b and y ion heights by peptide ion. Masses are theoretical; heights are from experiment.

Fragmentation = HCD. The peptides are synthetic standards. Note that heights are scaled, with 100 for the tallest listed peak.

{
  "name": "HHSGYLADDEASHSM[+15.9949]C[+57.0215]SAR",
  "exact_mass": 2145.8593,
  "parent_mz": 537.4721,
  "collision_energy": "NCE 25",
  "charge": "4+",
  "mz_values": [275.125,291.625,348.167,383.685,419.179,422.833,432.676,441.199,461.175,476.192,484.854,493.219,498.712,511.711,522.549,563.233,576.232,582.242,633.746,691.259,695.326,726.778,727.286,766.363,783.320,864.345,951.377],
  "intensity_values": [6,8,28,21,4,1,2,10,3,9,6,2,5,16,4,2,18,59,39,100,32,83,58,6,6,2,2],
  "label": ["b2","b5 2+","b6 2+","b7 2+","b4","y11 3+","y7 2+","b8 2+","y12 3+","y8 2+","y13 3+","y4","b9 2+","y9 2+","y14 3+","b10 2+","y10 2+","b5","y11 2+","y12 2+","b6","y13 2+","y6","b7","y14 2+","y7","y8"]
}

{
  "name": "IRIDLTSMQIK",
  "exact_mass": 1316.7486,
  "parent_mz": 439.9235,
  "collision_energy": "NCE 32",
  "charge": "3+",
  "mz_values": [147.113,249.655,260.197,270.192,303.668,356.721,383.277,388.255,498.303,519.296,606.328,611.388,707.376,712.435,799.467],
  "intensity_values": [10,8,12,6,1,4,2,7,100,16,40,38,9,3,2],
  "label": ["y1","b4 2+","y2","b2","y5 2+","b6 2+","b3","y3","b4","y4","y5","b5","y6","b6","b7"]
}

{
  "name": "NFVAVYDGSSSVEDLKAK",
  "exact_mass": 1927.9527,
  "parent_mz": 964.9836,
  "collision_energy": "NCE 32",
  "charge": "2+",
  "mz_values": [147.113,218.150,262.119,346.245,361.187,432.224,459.329,531.293,574.356,703.398,802.467,834.428,976.531,1120.584,1235.611,1398.675,1497.743,1568.780,1667.849],
  "intensity_values": [14,9,77,12,100,70,21,21,12,7,7,12,16,44,40,84,35,44,12],
  "label": ["y1","y2","b2","y3","b3","b4","y4","b5","y5","y6","y7","y16 2+","y9","y11","y12","y13","y14","y15","y16"]
}

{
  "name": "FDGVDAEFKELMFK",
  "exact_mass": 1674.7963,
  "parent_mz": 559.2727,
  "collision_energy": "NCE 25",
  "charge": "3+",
  "mz_values": [147.113,263.103,294.181,320.124,425.222,471.760,538.306,571.799,629.313,667.348,678.847,707.358,764.871,795.443,942.512,1071.554,1257.618],
  "intensity_values": [3,22,4,4,1,4,1,8,23,2,5,100,61,2,3,1,1],
  "label": ["y1","b2","y2","b3","y3","y7 2+","y4","y9 2+","y10 2+","y5","y11 2+","y12 2+","y13 2+","y6","y7","y8","y10"]
}

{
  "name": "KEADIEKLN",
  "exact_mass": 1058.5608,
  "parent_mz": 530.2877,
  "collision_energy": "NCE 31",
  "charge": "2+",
  "mz_values": [133.061,246.145,258.145,374.240,444.209,464.261,503.282,557.293,686.336,731.393,802.430,814.430,927.515,931.473],
  "intensity_values": [100,56,53,44,25,66,31,62,97,22,69,91,22,75],
  "label": ["y1","y2","b2","y3","b4","b8 2+","y4","b5","b6","y6","y7","b7","b8","y8"]
}

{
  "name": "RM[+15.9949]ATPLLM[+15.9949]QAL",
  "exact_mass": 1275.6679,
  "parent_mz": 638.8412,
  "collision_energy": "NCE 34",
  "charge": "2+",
  "mz_values": [132.102,203.139,287.144,331.198,343.686,375.181,400.228,473.746,476.229,478.233,537.775,573.294,591.317,686.365,799.449,801.454,946.485,1074.543],
  "intensity_values": [15,8,9,6,9,3,34,30,33,6,3,11,1,91,100,3,27,2],
  "label": ["y1","y2","b5 2+","y3","b6 2+","b3","b7 2+","b8 2+","b4","y4","b9 2+","b10 2+","y5","b6","b7","y7","b8","b9"]
}

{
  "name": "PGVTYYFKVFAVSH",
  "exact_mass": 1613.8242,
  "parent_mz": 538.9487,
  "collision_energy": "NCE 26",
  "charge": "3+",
  "mz_values": [155.081,156.077,243.109,254.150,330.179,342.177,355.198,394.227,413.214,518.261,528.282,560.283,630.824,659.351,681.348,730.385,730.882,759.393,787.446,828.393,934.515,956.488],
  "intensity_values": [33,65,39,23,9,7,22,16,18,16,38,54,27,51,81,9,35,100,11,23,12,16],
  "label": ["b2","y1","y2","b3","y6 2+","y3","b4","y7 2+","y4","b5","b9 2+","y5","y10 2+","y6","y11 2+","b13 2+","y12 2+","y13 2+","y7","b7","y8","b8"]
}

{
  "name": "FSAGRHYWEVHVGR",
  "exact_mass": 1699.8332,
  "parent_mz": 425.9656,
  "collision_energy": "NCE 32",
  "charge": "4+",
  "mz_values": [175.119,232.140,234.638,235.108,284.172,331.209,348.693,441.733,465.906,468.268,489.585,503.238,518.596,519.267,523.264,567.336,567.759,591.794,656.326,696.379,698.355,733.874,819.390,882.458,1045.521],
  "intensity_values": [15,27,67,8,24,72,3,8,9,100,33,3,63,31,3,52,7,5,4,50,21,5,1,21,3],
  "label": ["y1","y2","y4 2+","b2","y5 2+","y3","y6 2+","y7 2+","y11 3+","y4","y12 3+","b8 2+","y13 3+","b5","y8 2+","y5","b9 2+","y9 2+","b6","y6","y11 2+","y12 2+","b7","y7","y8"]
}

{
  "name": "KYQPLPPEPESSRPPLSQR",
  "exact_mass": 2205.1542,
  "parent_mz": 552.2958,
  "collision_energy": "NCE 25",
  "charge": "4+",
  "mz_values": [315.684,364.211,412.737,418.558,420.224,470.770,477.258,493.923,514.286,517.277,526.274,578.807,596.320,627.333,630.361,691.855,727.414,740.381,788.908,953.509],
  "intensity_values": [7,14,3,62,11,1,2,1,11,12,55,8,6,100,54,6,3,37,30,17],
  "label": ["b5 2+","b6 2+","b7 2+","y11 3+","b3","y8 2+","b8 2+","y13 3+","y9 2+","b4","y14 3+","y10 2+","y16 3+","y11 2+","b5","y12 2+","b6","y13 2+","y14 2+","b8"]
}

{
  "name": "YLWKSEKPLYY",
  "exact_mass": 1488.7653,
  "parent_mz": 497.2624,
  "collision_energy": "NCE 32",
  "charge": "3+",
  "mz_values": [182.081,277.155,345.145,463.234,514.277,516.779,555.281,573.321,591.329,607.316,663.858,678.361,807.404,812.419,899.451,935.499,1027.546,1032.551,1145.635],
  "intensity_values": [100,29,43,8,23,12,41,8,5,28,11,3,7,6,44,8,28,34,6],
  "label": ["y1","b2","y2","b3","y8 2+","b8 2+","y4","b9 2+","b4","y9 2+","y10 2+","b5","b6","y6","y7","b7","y8","b8","b9"]
}

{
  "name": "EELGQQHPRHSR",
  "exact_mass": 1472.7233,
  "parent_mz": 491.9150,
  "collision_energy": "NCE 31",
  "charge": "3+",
  "mz_values": [175.119,259.092,326.686,395.215,459.244,523.274,551.784,608.326,650.313,672.848,1215.645],
  "intensity_values": [5,14,24,12,25,21,100,67,3,8,4],
  "label": ["y1","b2","y5 2+","y6 2+","y7 2+","y8 2+","y9 2+","y10 2+","b11 2+","y11 2+","y10"]
}

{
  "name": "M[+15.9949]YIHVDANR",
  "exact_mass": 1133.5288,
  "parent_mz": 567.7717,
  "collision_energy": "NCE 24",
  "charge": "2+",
  "mz_values": [175.119,311.106,356.180,360.199,412.722,424.190,475.226,494.254,561.249,574.294,660.317,711.353,775.344,824.437,846.381,960.424,987.501],
  "intensity_values": [6,37,27,29,23,44,32,4,20,42,13,100,15,32,1,3,4],
  "label": ["y1","b2","y6 2+","y3","y7 2+","b3","y4","y8 2+","b4","y5","b5","y6","b6","y7","b7","b8","y8"]
}

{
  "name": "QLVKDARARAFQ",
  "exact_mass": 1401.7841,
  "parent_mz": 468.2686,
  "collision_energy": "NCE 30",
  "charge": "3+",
  "mz_values": [147.076,242.150,341.218,410.233,531.794,581.328,584.340,592.320,628.865,637.870],
  "intensity_values": [12,2,1,100,13,29,3,1,2,7],
  "label": ["y1","b2","b3","y7 2+","y9 2+","y10 2+","b5","y5","b11 2+","y11 2+"]
}